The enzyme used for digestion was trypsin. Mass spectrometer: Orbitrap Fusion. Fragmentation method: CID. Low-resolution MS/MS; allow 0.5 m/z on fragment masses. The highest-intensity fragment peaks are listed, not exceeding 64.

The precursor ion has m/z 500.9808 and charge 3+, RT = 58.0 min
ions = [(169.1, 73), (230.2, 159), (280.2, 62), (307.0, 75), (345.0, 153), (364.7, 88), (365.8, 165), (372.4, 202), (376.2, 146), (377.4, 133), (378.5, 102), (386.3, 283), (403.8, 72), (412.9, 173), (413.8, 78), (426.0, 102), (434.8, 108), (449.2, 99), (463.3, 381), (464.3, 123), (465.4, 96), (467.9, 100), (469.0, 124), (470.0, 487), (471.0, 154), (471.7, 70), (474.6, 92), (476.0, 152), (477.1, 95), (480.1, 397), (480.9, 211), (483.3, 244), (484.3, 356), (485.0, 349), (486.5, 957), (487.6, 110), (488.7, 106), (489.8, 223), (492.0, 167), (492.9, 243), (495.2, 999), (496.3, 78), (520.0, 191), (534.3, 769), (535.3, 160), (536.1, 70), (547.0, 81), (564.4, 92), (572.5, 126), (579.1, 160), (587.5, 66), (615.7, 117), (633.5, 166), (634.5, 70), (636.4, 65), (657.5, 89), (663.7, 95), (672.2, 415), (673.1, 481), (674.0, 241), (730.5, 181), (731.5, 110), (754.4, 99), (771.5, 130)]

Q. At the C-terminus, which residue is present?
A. The residue is lysine (K).

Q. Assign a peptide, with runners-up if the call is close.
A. [+229.1629]-RVQGTPVASK[+229.1629]
How sure: 99%

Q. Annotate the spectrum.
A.
365.8 → y5 2+
376.2 → y1
386.3 → b1
434.8 → b6 2+
463.3 → y2
464.3 → y2 isotope
484.3 → b7 2+
495.2 → prec-H2O 3+
520.0 → b8 2+
534.3 → y3
535.3 → y3 isotope
633.5 → y4
634.5 → y4 isotope
730.5 → y5
731.5 → y5 isotope
771.5 → b5

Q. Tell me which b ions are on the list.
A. b1, b5, b6, b7 and b8.

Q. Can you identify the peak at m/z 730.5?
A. Identity of m/z 730.5: y5 - the last 5 residues (PVASK), charge 1+.